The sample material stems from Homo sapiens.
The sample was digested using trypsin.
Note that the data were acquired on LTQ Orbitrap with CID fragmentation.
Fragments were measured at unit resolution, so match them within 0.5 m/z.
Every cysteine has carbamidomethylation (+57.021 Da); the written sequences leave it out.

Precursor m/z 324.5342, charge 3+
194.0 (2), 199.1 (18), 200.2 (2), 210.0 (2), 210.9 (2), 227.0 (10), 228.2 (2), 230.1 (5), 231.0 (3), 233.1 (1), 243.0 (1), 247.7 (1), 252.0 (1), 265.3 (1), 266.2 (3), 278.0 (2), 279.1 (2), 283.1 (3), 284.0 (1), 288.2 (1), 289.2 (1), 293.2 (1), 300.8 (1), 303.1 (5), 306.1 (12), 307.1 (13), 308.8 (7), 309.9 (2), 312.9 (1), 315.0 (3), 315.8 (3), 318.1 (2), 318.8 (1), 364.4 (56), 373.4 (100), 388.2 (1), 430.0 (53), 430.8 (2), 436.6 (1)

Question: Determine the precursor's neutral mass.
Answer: 970.581 Da, calculated as (m/z − 1.00728) × 3.

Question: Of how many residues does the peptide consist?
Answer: It contains 8 residues.

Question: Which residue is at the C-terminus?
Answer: R = arginine.

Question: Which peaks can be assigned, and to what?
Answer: 303.1 y2 +KR, 308.8 y5²⁺ +ALE, 373.4 y6²⁺ +E, 430.0 y7²⁺ +I, 227.0 b2 +LI, 364.4 y6-H2O²⁺, 199.1 a2

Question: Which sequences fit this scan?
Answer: LIEALEKR 85%